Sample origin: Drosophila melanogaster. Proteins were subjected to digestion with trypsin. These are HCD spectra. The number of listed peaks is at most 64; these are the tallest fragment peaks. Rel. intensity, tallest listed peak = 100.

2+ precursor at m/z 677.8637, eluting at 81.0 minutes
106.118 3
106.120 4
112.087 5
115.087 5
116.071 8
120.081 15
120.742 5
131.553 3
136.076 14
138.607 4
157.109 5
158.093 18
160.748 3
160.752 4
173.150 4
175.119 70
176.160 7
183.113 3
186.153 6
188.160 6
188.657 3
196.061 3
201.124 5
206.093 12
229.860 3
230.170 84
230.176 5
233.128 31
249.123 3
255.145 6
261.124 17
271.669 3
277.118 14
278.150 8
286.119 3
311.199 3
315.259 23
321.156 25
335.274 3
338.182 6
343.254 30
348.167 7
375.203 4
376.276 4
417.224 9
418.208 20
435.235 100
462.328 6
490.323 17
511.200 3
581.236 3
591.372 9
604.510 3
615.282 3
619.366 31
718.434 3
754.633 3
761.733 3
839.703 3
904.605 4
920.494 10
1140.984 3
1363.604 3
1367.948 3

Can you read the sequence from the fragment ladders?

The precursor, m/z 677.8637 with charge state 2+, has neutral mass 1353.713 Da.

With water plus a proton (19.018) as the starting point, the y ladder from the C-terminus reads:
y1 175.119: +156.101 = R
y2 338.182: +163.063 = Y
y3 435.235: +97.053 = P
Difference between MH+ and the last y ion: 919.49 = an unread stretch

The b ions, taken from the N-terminus, build up from a proton (1.007):
b1 343.254: +342.247 = L/I with the terminal +229.16
b2 490.323: +147.069 = F
b3 619.366: +129.043 = E
b4 718.434: +99.068 = V
b6 920.494: +202.060 = possibly A + M, or D + S (order not shown)
Between the last b ion and the whole peptide (MH+ - H2O): 416.22 = an unread stretch

What the steps support is (tmt)-LFEV<gap 202.060>PYR; they leave the rest open. L stands for leucine or isoleucine, which have the same mass.

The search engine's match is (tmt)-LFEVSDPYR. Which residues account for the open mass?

SD accounts for the 202.060 gap (calc. 202.059).
Total: 1353.713 Da calculated, 1353.713 Da from the precursor.

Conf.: secure
Explained peaks: R-NH3 immonium (112.09); F immonium (120.08); Y immonium (136.08); y1-H2O (157.11); y1-NH3 (158.09); y1 (175.12); intact tag (230.17); internal PY-CO (233.13); internal FE-CO (249.12); internal PY (261.12); internal FE (277.12); a1 (315.26); y2-NH3 (321.16); y2 (338.18); b1 (343.25); y3-H2O (417.22); y3-NH3 (418.21); y3 (435.24); a2 (462.33); b2 (490.32); a3 (591.37); b3 (619.37); b4 (718.43); b6 (920.49)